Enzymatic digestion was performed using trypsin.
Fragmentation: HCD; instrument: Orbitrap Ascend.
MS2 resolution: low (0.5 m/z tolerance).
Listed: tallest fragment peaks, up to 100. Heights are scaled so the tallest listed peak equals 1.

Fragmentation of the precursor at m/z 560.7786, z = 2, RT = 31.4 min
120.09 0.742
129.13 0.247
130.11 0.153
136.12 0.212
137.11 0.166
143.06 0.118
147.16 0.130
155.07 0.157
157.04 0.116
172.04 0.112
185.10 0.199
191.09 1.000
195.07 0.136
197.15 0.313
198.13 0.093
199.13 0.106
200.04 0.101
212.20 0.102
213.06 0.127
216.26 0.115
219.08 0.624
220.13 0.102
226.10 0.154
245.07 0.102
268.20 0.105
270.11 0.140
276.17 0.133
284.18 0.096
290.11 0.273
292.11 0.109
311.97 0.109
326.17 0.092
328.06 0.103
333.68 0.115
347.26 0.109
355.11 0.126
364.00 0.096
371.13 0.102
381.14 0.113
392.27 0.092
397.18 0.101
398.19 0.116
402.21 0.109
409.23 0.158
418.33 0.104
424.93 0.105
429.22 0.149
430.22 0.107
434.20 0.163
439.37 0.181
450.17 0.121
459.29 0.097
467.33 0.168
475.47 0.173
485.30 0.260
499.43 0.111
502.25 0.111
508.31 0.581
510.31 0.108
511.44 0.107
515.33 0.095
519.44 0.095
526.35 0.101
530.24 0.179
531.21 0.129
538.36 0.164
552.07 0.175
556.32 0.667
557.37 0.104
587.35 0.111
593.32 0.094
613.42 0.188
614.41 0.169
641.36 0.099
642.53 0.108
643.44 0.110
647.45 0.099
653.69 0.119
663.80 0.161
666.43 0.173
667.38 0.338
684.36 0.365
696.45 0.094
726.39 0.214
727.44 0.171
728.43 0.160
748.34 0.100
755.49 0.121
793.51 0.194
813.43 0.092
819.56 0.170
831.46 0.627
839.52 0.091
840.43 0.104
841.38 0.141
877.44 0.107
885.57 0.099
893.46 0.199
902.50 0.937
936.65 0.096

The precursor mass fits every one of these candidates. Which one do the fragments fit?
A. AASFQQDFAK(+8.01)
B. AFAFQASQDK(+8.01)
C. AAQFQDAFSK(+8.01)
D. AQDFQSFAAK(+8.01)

Select B (AFAFQASQDK(+8.01)). Matching the b and y ions to the spectrum gives 4 for A, 10 for B, 3 for C and 4 for D.

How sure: almost certain
Marked peaks: 120.09 is Imm-F; 155.07 is y1; 191.09 is a2; 219.08 is b2; 270.11 is y2; 290.11 is b3; 398.19 is y3; 409.23 is a4; 485.30 is y4; 552.07 is precursor-18^2+; 556.32 is y5; 557.37 is y5 iso1; 667.38 is y6-17; 684.36 is y6; 813.43 is y7-18; 831.46 is y7; 902.50 is y8